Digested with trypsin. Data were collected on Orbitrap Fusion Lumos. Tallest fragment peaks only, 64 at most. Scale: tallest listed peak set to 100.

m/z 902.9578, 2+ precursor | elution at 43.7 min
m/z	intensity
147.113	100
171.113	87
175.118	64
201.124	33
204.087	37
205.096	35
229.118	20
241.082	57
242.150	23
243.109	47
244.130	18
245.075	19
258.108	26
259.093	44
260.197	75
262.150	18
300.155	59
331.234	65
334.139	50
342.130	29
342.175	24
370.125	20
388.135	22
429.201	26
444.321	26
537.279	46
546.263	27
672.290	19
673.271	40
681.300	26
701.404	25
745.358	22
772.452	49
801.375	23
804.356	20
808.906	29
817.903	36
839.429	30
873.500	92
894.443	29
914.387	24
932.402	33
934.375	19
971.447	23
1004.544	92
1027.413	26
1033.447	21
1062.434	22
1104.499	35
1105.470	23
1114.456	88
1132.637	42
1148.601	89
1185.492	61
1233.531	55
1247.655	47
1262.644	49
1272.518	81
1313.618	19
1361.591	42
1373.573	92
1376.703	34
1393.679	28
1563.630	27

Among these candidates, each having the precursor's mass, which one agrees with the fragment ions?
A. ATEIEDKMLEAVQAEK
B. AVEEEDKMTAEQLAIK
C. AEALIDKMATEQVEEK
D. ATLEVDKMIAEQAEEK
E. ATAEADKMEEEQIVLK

Option: B; peptide: AVEEEDKMTAEQLAIK.

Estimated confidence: 0.99
Peak labels: 147.113 y1 | 260.197 y2 | 331.234 y3 | 444.321 y4 | 772.452 y7 | 873.500 y8 | 1004.544 y9 | 1132.637 y10 | 1247.655 y11 | 1376.703 y12 | 817.903 y14(2+) | 171.113 b2 | 300.155 b3 | 429.201 b4 | 673.271 b6 | 801.375 b7 | 932.402 b8 | 1033.447 b9 | 1104.499 b10 | 1233.531 b11 | 1361.591 b12 | 681.300 b12(2+) | 808.906 y14-H2O(2+) | 914.387 b8-H2O | 672.290 b12-H2O(2+) | 894.443 precursor-NH3(2+) | 201.124 VE-CO internal | 229.118 VE internal | 241.082 EE-H2O internal | 242.150 QL internal | 244.130 DK internal | 245.075 ED internal | 258.108 EQ internal | 259.093 EE internal | 370.125 EEE-H2O internal | 388.135 EEE internal
Further peaks fit a co-eluting peptide: NQVAMNPTNTVFDAKR (2+, m/z 903.46): 175.118 y1 | 243.109 b2 | 342.175 b3 | 1148.601 y10 | 1262.644 y11 | 1393.679 y12